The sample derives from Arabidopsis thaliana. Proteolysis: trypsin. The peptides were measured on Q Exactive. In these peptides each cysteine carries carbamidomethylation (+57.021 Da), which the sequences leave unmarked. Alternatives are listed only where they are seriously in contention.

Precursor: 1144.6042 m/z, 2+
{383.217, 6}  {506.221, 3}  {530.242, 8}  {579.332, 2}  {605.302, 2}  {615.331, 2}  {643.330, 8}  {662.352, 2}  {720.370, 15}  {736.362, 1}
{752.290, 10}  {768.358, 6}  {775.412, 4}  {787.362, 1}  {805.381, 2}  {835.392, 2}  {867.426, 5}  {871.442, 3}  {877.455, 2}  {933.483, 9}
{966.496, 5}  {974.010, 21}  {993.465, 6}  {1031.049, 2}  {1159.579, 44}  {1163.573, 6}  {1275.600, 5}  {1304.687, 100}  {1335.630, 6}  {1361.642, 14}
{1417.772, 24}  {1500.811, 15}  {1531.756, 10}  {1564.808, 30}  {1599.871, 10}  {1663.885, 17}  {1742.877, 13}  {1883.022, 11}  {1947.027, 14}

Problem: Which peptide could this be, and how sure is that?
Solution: EVLPWVM(ox)LPLQVVYVDESR, confident

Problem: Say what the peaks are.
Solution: y4 at 506.221, internal PWVM(ox) at 530.242, internal PWVM(ox)L at 643.330, y6 at 768.358, y7 at 867.426, b7 at 871.442, y8 at 966.496, y16++ at 974.010, y11 at 1304.687, y12 at 1417.772, y13-CH4SO at 1500.811, y13 at 1564.808, y14-CH4SO at 1599.871, y14 at 1663.885, y16-CH4SO at 1883.022, y16 at 1947.027

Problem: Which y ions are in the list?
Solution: y4, y6, y7, y8, y11, y12, y13, y14 and y16.